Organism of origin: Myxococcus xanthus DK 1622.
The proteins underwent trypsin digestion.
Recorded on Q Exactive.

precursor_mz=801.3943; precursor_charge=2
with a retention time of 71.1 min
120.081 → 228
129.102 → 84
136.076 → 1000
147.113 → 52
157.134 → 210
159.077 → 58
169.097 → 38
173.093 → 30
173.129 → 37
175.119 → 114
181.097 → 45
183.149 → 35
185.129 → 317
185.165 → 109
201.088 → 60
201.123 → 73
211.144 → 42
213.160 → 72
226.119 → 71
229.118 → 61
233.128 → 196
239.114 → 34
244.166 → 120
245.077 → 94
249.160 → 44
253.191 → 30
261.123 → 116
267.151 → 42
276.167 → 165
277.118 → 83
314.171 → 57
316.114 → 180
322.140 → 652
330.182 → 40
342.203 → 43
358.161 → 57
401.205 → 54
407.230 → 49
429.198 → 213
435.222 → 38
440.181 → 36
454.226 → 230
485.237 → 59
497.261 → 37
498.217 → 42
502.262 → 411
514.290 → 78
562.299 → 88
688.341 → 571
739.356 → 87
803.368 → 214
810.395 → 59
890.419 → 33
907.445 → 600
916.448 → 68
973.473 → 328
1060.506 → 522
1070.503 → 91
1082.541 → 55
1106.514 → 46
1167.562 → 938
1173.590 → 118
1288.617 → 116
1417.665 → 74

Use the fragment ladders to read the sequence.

Converting the precursor at m/z 801.3943 (2+) to neutral mass gives 1600.774 Da.

y series, C-terminal end first, starting from the mass of water plus a proton (19.018):
y1 175.119: +156.101 = R
y2 276.167: +101.048 = T
y4 502.262: +226.095 = a gap that fits E + P (order open)
y5 688.341: +186.079 = W
y6 803.368: +115.027 = D
y7 916.448: +113.080 = L/I
y8 973.473: +57.025 = G
y9 1060.506: +87.033 = S
y10 1173.590: +113.084 = L/I
y11 1288.617: +115.027 = D
y12 1417.665: +129.048 = E
Subtracting the last y ion from MH+: 184.12 = a gap that fits A + L/I (order open)

b series, read from the N-terminus, starting from a proton (1.007):
b2 185.129: +184.122 = a gap that fits A + L/I (order open)
b3 314.171: +129.042 = E
b4 429.198: +115.027 = D

Combined: [184.122 Da]EDLSGLDW[226.095 Da]TR. These steps give only the mass of each gap. L stands for leucine or isoleucine, which have the same mass.

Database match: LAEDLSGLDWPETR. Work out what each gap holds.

184.122 = LA (calculated 184.121)
226.095 = PE (calculated 226.095)
Whole peptide: calculated 1600.773 Da, measured 1600.774.

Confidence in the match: 99%
Assignments:
ion	m/z
a2	157.134
y1	175.119
b2	185.129
y2	276.167
b3	314.171
int. AED	316.114
int. EDL	358.161
a4	401.205
b4	429.198
y4-NH3	485.237
y4	502.262
y5	688.341
y6	803.368
y7	916.448
y8	973.473
y9	1060.506
y10	1173.590
y11	1288.617
y12	1417.665